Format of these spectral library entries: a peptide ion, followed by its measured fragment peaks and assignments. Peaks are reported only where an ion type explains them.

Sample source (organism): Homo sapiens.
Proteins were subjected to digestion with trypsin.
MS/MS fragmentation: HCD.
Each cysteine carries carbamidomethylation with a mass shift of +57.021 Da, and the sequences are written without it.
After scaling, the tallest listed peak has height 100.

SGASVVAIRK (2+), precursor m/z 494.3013
117.0667	5	a(2)
129.1026	14	y(1)-18
145.0612	34	b(2)
147.1130	5	y(1)
159.0771	6	int AS
159.1129	9	int SV-28
187.1084	7	int SV
198.0878	3	b(3)-18
216.0981	31	b(3)
275.1354	3	a(4)
285.1197	33	b(4)-18
303.1299	16	b(4)
303.2139	10	y(2)
343.2408	6	y(6)^2
374.2044	8	a(5)
384.1883	23	b(5)-18
386.7558	16	y(7)^2
402.1996	8	b(5)
416.2980	11	y(3)
422.2751	15	y(8)^2
450.7857	8	y(9)^2
485.2962	8	prec-18^2
487.3357	52	y(4)
586.4047	100	y(5)
685.4730	36	y(6)
772.5054	44	y(7)
843.5425	6	y(8)
Estimated probability: 99%

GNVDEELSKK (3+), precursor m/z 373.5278
102.0555	19	imm E
129.1027	100	y(1)-18
130.0866	40	y(1)-17
147.1130	70	y(1)
155.0455	32	b(2)-17
172.0719	55	b(2)
275.2078	13	y(2)
358.2033	53	y(6)-18^2
362.2403	37	y(3)
367.2079	18	y(6)^2
424.7226	54	y(7)^2
474.2573	15	y(8)^2
475.3247	26	y(4)
522.7639	24	y(9)-17^2
604.3682	28	y(5)
733.4114	22	y(6)
848.4368	33	y(7)
Estimated probability: 99%